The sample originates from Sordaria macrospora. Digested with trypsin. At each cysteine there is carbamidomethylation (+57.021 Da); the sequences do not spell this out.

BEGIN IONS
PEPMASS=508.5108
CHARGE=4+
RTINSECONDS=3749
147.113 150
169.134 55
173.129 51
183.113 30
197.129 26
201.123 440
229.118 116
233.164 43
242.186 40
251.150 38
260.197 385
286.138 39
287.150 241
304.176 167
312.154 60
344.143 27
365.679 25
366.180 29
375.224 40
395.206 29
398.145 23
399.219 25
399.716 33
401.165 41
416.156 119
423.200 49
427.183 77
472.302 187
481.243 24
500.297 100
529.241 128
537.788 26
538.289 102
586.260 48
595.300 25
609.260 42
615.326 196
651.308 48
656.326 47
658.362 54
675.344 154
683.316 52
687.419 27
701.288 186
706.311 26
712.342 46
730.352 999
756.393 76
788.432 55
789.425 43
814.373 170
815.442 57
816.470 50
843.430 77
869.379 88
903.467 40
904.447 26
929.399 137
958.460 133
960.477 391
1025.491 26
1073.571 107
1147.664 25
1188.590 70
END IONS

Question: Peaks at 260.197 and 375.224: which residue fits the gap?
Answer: The peaks are 115.027 apart, matching aspartate (D) with residue mass 115.027.

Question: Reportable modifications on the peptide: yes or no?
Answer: None to report.

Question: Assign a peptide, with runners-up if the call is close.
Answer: {"FRPVDDLDLGDIHYDIK": "very strong"}

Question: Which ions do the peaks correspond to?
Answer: 147.113 is y1; 169.134 is internal-PV-CO; 197.129 is internal-PV; 201.123 is internal-DL-CO; 229.118 is internal-DL; 242.186 is y2-H2O; 251.150 is internal-IH; 260.197 is y2; 286.138 is internal-DLG; 287.150 is b2-NH3; 304.176 is b2; 312.154 is internal-PVD; 344.143 is internal-DDL; 365.679 is b6²⁺; 366.180 is internal-DIH; 375.224 is y3; 401.165 is internal-DLGD; 416.156 is internal-HYD; 423.200 is internal-GDIH; 427.183 is internal-PVDD; 472.302 is a4; 500.297 is b4; 529.241 is internal-DIHY; 538.289 is y4; 615.326 is b5; 675.344 is y5; 712.342 is b6-H2O; 730.352 is b6; 788.432 is y6; 815.442 is a7; 843.430 is b7; 903.467 is y7; 958.460 is b8; 960.477 is y8; 1073.571 is y9; 1188.590 is y10

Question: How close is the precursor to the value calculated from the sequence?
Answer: The calculated m/z comes out at 508.5100, for an error of +1.6 ppm.

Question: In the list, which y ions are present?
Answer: y1, y2, y3, y4, y5, y6, y7, y8, y9 and y10.

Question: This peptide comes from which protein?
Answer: nicotinate phosphoribosyltransferase (SMACR_01330, A0A8S8ZW58), residues 110 to 126.